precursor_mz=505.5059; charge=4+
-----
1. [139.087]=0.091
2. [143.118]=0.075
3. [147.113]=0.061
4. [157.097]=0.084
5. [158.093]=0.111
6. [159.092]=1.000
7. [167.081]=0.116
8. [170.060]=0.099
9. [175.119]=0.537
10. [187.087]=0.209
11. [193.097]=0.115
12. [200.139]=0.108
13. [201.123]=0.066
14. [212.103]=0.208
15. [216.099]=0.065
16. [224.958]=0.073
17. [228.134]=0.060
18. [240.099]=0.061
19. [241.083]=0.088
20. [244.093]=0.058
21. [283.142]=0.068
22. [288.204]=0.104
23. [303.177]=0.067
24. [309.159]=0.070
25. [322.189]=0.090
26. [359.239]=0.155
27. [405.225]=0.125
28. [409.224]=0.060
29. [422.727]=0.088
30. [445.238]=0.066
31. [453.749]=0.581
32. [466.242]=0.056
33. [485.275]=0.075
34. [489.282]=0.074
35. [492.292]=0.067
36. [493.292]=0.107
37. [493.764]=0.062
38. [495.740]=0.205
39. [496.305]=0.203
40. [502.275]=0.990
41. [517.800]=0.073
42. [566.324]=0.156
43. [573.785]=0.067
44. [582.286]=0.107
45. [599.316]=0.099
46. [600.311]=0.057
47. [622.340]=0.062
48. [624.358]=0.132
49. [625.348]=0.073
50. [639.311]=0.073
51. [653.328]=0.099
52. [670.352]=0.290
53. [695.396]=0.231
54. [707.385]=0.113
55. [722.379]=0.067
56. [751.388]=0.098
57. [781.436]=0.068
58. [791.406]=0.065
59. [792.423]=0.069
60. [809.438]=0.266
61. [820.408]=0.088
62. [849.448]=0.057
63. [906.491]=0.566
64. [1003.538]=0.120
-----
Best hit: KAGVENAWC[Carbamidomethyl]PPNAQHALR 0.99
PTMs: carbamidomethylation on C9
Theoretical neutral mass: 2017.9905 Da
Precursor mass error: +2.0 ppm
Cleavages seen: 13 of 17
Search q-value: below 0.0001
Protein: NAD(P)/FAD-dependent oxidoreductase (OGH68_14210, A0ABY6I8F8)
Protein positions: 318-335
Observed mass: 2017.994 Da
Order taken from the database: K1-A2, G3-E5, Q14-H15
Assigned peaks:
159.092 → immonium W
502.275 → y9++
453.749 → y8++
906.491 → y8+
175.119 → y1+
670.352 → b7+
809.438 → y7+
695.396 → y6+
212.103 → internal PN
359.239 → y3+
624.358 → y5+
405.225 → y7++
1003.538 → y9+
158.093 → y1-NH3+
200.139 → b2+
582.286 → y10++
288.204 → y2+
599.316 → b6+
653.328 → b7-NH3+
322.189 → internal HAL
157.097 → internal GV
485.275 → b5+
283.142 → internal PNA
445.238 → y8-NH3++
216.099 → internal EN-CO
493.764 → y9-NH3++
228.134 → internal AGV
244.093 → internal EN

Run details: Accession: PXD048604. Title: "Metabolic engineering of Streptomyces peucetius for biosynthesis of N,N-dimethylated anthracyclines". Origin (species): Streptomyces peucetius subsp. caesius. Digestion enzyme: trypsin. Peptides were fragmented with HCD and the spectra were recorded on Q Exactive HF.